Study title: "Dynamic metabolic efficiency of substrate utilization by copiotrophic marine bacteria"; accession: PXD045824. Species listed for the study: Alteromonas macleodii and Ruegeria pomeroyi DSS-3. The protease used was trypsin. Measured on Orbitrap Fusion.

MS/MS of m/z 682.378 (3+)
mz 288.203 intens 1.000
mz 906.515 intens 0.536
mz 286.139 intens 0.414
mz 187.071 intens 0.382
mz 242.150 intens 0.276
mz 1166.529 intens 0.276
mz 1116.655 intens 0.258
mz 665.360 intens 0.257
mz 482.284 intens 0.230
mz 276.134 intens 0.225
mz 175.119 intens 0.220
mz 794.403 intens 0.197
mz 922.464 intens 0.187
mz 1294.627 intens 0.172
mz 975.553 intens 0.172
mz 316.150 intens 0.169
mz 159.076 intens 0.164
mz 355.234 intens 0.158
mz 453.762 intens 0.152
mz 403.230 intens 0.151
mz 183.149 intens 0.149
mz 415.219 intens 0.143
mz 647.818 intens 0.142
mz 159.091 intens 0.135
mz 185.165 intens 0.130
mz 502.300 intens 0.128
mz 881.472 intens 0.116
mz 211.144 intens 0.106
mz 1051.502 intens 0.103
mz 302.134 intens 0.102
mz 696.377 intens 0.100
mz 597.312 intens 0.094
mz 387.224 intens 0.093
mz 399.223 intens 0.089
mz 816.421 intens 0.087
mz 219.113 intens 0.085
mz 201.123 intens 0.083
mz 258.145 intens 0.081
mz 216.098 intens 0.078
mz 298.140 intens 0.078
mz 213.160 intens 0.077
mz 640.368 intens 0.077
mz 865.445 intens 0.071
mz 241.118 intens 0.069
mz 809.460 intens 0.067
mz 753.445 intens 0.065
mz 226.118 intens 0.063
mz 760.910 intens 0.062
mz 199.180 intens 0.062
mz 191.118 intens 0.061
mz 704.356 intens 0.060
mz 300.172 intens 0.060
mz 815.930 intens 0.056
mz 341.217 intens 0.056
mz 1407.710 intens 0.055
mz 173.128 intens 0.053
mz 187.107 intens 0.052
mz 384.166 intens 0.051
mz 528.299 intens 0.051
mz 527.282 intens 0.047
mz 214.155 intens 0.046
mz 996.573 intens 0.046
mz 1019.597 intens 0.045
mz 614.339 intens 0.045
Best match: LSDVLWSQPLPLVDGIHR (99%)
Mods: none
Theoretical neutral mass: 2044.1106 Da
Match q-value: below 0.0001
Organism: Ruegeria pomeroyi
Assigned peaks:
ion	m/z
immonium W	159.091
a2	173.128
y1	175.119
b2	201.123
b3-H2O	298.140
internal SDV	302.134
b3	316.150
a4	387.224
b4	415.219
y8(2+)	453.762
y4	482.284
b5	528.299
y5	597.312
y11-NH3(2+)	614.339
y6	696.377
y7	809.460
y8	906.515
y9	1019.597
y10	1116.655
Another precursor seems to contribute: DAVLQLIKDEGAEYVDIR (3+, m/z 683.03): b2 187.071, b3 286.139, y2 288.203, b4 399.223, y3 403.230, y4 502.300, b5 527.282, b6 640.368, y5 665.360, b7 753.445, y6 794.403, y7 865.445, y8 922.464, b9 996.573, y9 1051.502, y10 1166.529, y11 1294.627, y12 1407.710